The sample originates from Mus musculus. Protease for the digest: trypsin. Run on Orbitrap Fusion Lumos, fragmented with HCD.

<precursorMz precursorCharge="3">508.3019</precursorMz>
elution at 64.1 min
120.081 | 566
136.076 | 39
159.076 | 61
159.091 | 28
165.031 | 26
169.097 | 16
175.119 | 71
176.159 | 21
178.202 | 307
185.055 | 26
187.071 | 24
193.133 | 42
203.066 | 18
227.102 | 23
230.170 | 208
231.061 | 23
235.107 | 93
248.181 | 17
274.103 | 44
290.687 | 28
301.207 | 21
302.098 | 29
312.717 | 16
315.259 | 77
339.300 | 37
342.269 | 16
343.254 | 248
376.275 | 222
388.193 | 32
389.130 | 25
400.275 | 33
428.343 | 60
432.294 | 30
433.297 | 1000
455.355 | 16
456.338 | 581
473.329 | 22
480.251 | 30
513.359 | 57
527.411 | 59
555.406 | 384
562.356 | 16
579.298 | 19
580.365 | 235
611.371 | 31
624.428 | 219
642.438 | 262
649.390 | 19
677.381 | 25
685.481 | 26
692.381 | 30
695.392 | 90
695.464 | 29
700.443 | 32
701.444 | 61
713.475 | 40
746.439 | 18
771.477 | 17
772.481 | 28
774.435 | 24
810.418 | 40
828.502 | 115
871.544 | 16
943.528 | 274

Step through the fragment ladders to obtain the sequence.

Neutral precursor mass: 1521.884 Da, from m/z 508.3019 at charge 3+.

We read the y series from the C-terminus, starting from water plus a proton (19.018):
y1 376.275: +357.257 = K(+229.16)
y2 433.297: +57.022 = G
y3 580.365: +147.068 = F
y4 695.392: +115.027 = D
y5 810.418: +115.026 = D
Spacing between the final y ion and MH+: 712.47 = a gap, not read here

b ladder, starting at 1.007 for a proton, read from the N-terminus:
b1 343.254: +342.247 = L/I with the terminal +229.16
b2 456.338: +113.084 = L/I
b3 555.406: +99.068 = V
b4 642.438: +87.032 = S
b5 713.475: +71.037 = A
b6 828.502: +115.027 = D
b7 943.528: +115.026 = D
MH+ - H2O - last b ion: 561.35 = a gap, not read here

The matched peptide reads [+229.1629]-LLVSADDFGK[+229.1629] and has a calculated mass of 1521.881 Da. Note that the steps do not separate L from I.

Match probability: 99%
Matched peaks: imm(F) 120.081, int. SA 159.076, int. AD 187.071, int. DD-CO 203.066, tag ion 230.170, int. DD 231.061, int. SAD 274.103, y3^2+ 290.687, int. ADD 302.098, a1 315.259, b1 343.254, y1 376.275, int. SADD 389.130, a2 428.343, y2 433.297, b2 456.338, a3 527.411, b3 555.406, y3-H2O 562.356, y3 580.365, b4-H2O 624.428, b4 642.438, y4-H2O 677.381, a5 685.481, y4 695.392, b5-H2O 695.464, b5 713.475, y5 810.418, b6 828.502, b7 943.528